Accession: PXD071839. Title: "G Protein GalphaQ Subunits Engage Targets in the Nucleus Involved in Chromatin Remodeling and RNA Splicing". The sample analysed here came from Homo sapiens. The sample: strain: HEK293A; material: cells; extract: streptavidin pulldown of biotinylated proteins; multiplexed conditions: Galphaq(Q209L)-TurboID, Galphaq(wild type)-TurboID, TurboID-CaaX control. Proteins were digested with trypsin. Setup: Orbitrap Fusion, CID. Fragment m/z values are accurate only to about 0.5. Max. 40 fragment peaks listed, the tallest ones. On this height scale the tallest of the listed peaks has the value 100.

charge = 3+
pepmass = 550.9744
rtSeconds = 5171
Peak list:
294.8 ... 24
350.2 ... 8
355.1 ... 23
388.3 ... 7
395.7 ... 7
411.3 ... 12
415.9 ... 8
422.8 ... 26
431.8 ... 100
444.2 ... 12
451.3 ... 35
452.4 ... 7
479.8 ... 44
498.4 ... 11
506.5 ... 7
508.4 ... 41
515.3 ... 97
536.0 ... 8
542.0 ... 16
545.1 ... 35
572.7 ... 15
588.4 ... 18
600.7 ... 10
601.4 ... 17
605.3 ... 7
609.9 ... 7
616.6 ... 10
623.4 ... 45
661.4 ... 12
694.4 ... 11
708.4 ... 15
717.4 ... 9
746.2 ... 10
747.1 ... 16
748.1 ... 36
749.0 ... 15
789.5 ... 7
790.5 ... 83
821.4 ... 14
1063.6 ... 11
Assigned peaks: 451.3 = y1, 588.4 = y2, 294.8 = y2(2+), 717.4 = y3, 415.9 = y4(2+), 616.6 = y7(2+), 708.4 = b3, 821.4 = b4, 1063.6 = b6, 600.7 = b7(2+), 411.3 = b4(2+) or y7(3+), 545.1 = precursor-H2O(3+), 452.4 = y1 13C
Suggested sequence: [TMTpro]-DC[Carbamidomethyl]QLLEHK[TMTpro], probability 0.99
Modified residues: a TMTpro tag on the N-terminus, carbamidomethylation on C2 and a TMTpro tag on K8
Precursor error: -2.6 ppm
Explained intensity: 23%
Cleavages seen: 6 of 7
Precursor neutral mass: 1649.901 Da
Stretches of unproven order: C2-Q3